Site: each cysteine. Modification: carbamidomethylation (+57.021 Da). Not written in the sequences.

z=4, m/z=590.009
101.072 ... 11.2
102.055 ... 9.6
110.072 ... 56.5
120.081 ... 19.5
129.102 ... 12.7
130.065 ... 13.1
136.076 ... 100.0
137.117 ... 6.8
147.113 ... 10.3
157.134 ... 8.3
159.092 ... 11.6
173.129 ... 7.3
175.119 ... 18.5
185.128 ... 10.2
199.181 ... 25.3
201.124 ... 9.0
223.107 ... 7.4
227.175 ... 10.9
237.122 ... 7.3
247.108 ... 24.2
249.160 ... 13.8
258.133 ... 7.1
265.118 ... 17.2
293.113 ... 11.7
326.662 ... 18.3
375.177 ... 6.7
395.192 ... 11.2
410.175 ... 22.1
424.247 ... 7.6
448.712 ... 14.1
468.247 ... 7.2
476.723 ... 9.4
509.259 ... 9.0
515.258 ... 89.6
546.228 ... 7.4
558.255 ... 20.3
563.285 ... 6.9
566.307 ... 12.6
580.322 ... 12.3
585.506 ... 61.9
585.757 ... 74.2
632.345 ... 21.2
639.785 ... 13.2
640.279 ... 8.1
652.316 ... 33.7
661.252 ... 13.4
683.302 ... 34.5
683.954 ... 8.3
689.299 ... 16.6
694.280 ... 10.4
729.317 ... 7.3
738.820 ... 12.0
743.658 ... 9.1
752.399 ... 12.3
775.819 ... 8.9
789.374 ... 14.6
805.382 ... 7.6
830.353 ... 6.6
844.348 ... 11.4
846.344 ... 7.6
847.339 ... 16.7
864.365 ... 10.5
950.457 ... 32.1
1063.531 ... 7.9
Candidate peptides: {"Q[Deamidated]YNRDWQSYYYHHPQDR": 0.50, "QYN[Deamidated]RDWQSYYYHHPQDR": 0.50}
From protein: Heterogeneous nuclear ribonucleoprotein U-like protein 2 (HNRNPUL2, Q1KMD3) | Organism: Homo sapiens | Measured neutral mass: 2356.007 Da
Interpreted peaks (first sequence): 175.119 = y1, 515.258 = y4, 258.133 = y4^2, 652.316 = y5, 326.662 = y5^2, 789.374 = y6, 395.192 = y6^2, 476.723 = y7^2, 558.255 = y8^2, 639.785 = y9^2, 683.302 = y10^2, 293.113 = b2, 864.365 = b6, 738.820 = y11-NH3^2, 546.228 = b4-NH3, 661.252 = b5-NH3, 847.339 = b6-NH3, 775.819 = b11-H2O^2, 844.348 = b12-H2O^2, 102.055 = a1, 265.118 = a2, 585.506 = p-H2O^4, 585.757 = p-NH3^4, 101.072 = Q immonium, 110.072 = H immonium, 136.076 = Y immonium, 159.092 = W immonium

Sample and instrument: The sample under study is from Homo sapiens. Conditions of this sample: material: prostate tissue, FFPE radical prostatectomy; extract: whole cell protein extract, FASP digest; method: super-SILAC spike-in, SAX fractionation, Q Exactive. The proteins had been digested by trypsin. The peptide ions were fragmented by HCD.